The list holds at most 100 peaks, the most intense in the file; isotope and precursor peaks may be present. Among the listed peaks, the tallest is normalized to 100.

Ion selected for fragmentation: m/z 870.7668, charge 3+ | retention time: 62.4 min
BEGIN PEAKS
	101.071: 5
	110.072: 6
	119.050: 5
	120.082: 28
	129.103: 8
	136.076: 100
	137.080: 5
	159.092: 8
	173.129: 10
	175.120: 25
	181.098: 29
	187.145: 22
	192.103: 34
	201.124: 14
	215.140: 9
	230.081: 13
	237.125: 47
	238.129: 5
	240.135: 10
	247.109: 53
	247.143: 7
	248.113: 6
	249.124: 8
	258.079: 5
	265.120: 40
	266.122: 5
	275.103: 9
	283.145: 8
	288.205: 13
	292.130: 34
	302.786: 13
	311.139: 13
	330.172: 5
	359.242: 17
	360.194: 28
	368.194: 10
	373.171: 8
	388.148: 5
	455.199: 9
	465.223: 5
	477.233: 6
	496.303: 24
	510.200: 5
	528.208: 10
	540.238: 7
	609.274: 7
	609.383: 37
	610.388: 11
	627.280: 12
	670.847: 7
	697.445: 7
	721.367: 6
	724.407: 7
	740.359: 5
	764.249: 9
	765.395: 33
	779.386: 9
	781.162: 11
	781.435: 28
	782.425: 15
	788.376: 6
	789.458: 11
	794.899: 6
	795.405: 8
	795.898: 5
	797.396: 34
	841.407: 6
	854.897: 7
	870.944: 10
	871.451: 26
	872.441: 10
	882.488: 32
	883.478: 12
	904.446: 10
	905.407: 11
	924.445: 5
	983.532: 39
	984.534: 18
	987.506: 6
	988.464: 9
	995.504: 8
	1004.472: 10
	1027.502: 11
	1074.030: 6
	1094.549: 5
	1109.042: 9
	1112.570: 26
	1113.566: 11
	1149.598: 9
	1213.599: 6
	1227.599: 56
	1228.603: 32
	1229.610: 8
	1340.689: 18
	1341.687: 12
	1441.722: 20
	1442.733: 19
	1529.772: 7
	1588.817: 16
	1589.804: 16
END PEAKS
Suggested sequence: YTLSGDGAGTVFTIDETTGDIHAIR, probability 0.99
Mass error: +6.8 ppm; Matched intensity: 61%; Bond coverage: 16 of 24; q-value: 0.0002; Observed mass: 2609.279 Da; Order not shown by the fragments: Y1-T2, L3-D6, G7-V11
Peak labels:
110.072: H immonium
120.082: F immonium
136.076: Y immonium
137.080: Y immonium 13C
173.129: int(LS-28)
175.120: y1
187.145: int(TL-28)
201.124: int(LS)
215.140: int(TL)
237.125: a2
238.129: a2 13C
247.109: b2-18
248.113: b2-18 13C
249.124: int(FT)
265.120: b2
266.122: b2 13C
288.205: y2
359.242: y3
360.194: b3-18
373.171: int(LSGD)
496.303: y4
609.383: y5
610.388: y5 13C
670.847: y12(2+)
721.367: y13(2+)
724.407: y6
781.435: y7
794.899: y14(2+)
795.405: y14(2+) 13C
882.488: y8
905.407: b10-18
983.532: y9
984.534: y9 13C
987.506: y19(2+)
1004.472: b11-18
1094.549: y10-18
1112.570: y10
1113.566: y10 13C
1227.599: y11
1228.603: y11 13C
1229.610: y11 13C2
1340.689: y12
1341.687: y12 13C
1441.722: y13
1442.733: y13 13C
1588.817: y14

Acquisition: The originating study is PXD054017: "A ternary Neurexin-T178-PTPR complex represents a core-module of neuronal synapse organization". Species in the dataset: Mus musculus and Rattus norvegicus. Proteolysis was carried out with trypsin. The technique used to fragment the peptides was HCD.